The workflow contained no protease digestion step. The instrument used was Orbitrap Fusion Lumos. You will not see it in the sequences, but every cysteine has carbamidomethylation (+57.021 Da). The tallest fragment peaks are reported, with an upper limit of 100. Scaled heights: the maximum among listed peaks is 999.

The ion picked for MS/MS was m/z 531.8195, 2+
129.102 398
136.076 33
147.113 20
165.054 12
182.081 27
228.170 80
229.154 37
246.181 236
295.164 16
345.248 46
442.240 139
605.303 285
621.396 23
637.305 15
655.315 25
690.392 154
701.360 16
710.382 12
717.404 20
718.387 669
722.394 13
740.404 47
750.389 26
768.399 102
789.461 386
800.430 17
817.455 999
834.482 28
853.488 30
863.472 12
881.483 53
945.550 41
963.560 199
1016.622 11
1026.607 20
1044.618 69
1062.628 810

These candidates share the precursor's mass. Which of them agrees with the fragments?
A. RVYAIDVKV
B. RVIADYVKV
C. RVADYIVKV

C - RVADYIVKV. b and y ions matched: 5 for A, 5 for B and 8 for C.

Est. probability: 0.99
Matched peaks:
817.455	b7
1062.628	precursor
718.387	b6
789.461	a7
605.303	b5
246.181	y2
690.392	a6
442.240	b4
228.170	y2-H2O
345.248	y3
945.550	b8
229.154	y2-NH3
136.076	imm Y
621.396	y5
800.430	b7-NH3
701.360	b6-NH3